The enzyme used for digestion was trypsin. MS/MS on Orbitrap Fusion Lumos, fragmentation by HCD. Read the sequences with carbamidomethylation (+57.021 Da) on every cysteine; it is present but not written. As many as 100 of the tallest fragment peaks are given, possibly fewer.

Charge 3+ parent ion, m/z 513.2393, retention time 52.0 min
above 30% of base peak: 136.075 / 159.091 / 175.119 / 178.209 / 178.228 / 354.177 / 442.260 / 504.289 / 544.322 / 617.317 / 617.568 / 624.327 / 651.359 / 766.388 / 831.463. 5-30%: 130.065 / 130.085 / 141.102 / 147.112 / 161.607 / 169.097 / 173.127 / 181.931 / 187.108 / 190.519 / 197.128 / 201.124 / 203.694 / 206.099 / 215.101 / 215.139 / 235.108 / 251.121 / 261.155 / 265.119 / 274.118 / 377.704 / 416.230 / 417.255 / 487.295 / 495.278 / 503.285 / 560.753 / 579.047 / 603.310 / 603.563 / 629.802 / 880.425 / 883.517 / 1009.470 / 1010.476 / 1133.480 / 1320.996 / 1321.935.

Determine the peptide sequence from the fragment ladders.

A neutral mass of 1536.696 Da follows from the precursor at m/z 513.2393 with charge 3+.

y ladder from the C-terminus, baseline water + proton = 19.018:
y1 175.119: +156.101 = R
y ion 417.255: +242.136 = a gap that may be E + L/I, or K + N (this step gives no order)
y ion 504.289: +87.034 = S
y ion 651.359: +147.070 = F
y ion 766.388: +115.029 = D
y ion 880.425: +114.037 = N
y ion 1009.470: +129.045 = E
Subtracting the last y ion from MH+: 528.23 = an unassigned stretch

Putting the steps together: [528.23]ENDFS[242.136]R. This is not a full sequence.

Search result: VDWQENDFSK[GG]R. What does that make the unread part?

VDWQ accounts for the 528.23 gap (calc. 528.233).
K[GG] accounts for the 242.136 gap (calc. 242.138).
The peptide's calculated mass is 1536.696 Da.

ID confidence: 99%
Labelled peaks: y1 = 175.119 | y2 = 417.255 | y3 = 504.289 | y4 = 651.359 | y5 = 766.388 | y6 = 880.425 | y7 = 1009.470 | b2 = 215.101 | y8-NH3 2+ = 560.753 | a2 = 187.108 | imm(W) = 159.091 | y7 iso1 = 1010.476